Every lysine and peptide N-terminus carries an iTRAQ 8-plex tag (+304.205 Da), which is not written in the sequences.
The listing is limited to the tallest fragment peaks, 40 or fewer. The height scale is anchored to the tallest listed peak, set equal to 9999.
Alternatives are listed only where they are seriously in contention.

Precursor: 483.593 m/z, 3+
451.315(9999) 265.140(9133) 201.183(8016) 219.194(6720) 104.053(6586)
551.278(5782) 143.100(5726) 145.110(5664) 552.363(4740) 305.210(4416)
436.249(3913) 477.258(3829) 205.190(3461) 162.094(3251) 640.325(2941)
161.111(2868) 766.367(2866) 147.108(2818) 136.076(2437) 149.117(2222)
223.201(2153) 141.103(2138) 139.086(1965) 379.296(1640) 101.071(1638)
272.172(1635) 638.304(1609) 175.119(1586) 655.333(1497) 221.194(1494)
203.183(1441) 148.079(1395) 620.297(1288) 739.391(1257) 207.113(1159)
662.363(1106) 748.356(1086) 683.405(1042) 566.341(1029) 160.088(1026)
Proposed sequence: MDSQMTK (0.99)
Chemical formula: C46[13C]14H105N15[15N]2O19S2
Matched intensity: 36%
Bonds covered: 6 of 6
Protein match: Syntaxin-1B (A0A3Q1HTA1)
Location: 185-191
Neutral mass: 1447.757 Da
Assigned peaks:
  101.071 imm Q
  104.053 imm M
  305.210 whole tag
  436.249 b1
  451.315 y1
  551.278 b2
  552.363 y2
  620.297 b3-H2O
  638.304 b3
  683.405 y3
  748.356 b4-H2O
  766.367 b4

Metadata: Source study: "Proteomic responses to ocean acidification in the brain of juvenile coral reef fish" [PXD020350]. In terms of species, the sample is from Acanthochromis polyacanthus. Experimental condition: material: whole brain; time: juvenile, 5 weeks old; extract: protein, tryptic peptides, SCX fractionated; mixed channels: control and elevated CO2 (short-term, long-term, inter-generational) for sensitive and tolerant parental phenotypes. Cleaved with trypsin. For these measurements the instrument was Q Exactive HF.